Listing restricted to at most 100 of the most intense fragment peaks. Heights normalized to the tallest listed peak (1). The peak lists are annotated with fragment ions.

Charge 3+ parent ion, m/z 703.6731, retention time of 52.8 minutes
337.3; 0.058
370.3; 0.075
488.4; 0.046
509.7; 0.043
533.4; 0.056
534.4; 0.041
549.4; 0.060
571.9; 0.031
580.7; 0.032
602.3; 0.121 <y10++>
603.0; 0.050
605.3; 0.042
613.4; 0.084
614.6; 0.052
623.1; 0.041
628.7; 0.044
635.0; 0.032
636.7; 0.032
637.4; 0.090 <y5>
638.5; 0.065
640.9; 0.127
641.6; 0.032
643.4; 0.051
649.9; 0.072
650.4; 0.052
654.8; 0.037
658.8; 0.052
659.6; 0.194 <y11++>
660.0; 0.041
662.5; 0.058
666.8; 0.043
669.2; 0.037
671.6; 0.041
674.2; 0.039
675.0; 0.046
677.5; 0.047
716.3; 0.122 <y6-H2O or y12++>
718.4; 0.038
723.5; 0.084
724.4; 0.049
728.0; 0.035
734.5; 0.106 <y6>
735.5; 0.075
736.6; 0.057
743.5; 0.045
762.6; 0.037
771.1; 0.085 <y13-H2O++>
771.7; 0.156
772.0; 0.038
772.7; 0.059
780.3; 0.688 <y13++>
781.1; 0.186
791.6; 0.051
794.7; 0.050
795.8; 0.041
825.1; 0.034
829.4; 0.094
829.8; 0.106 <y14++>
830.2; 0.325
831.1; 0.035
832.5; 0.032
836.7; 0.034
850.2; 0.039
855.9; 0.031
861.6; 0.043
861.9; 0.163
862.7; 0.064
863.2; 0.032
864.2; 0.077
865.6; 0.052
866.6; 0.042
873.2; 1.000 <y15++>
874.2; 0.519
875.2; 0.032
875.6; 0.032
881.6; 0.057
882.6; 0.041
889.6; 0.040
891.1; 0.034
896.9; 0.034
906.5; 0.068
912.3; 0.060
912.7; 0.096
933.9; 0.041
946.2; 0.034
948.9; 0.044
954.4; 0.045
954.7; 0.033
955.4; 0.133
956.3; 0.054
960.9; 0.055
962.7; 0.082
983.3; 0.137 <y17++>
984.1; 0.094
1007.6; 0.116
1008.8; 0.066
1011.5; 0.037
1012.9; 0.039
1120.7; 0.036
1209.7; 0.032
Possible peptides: {"SGGYSVQLDALHFPAFEDR": "99%"}
Modified residues: none
Formula: C95H137N25O30
Calculated monoisotopic mass: 2107.9963 Da
Precursor error: +0.5 ppm
Matched intensity: 32%
Measured neutral mass: 2107.997 Da
Cleavage: one end was not made by the enzyme
Residues whose order the peaks leave open: S1-G2, G3-Y4, Q7-L8, A10-F13, A15-R19

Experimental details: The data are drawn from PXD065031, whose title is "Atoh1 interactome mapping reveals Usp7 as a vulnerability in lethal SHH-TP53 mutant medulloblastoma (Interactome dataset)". Sample from Mus musculus. Tumor lysate (TAP buffer) tandem affinity purified with anti-Flag M2 then anti-HA beads; on-bead trypsin digestion; MudPIT analysis on Easy nano-LC coupled to LTQ Orbitrap Velos. Protein cleavage by trypsin. Fragment spectra were generated by CID and measured on LTQ Orbitrap Velos. Fragments were measured at unit resolution, so match them within 0.5 m/z.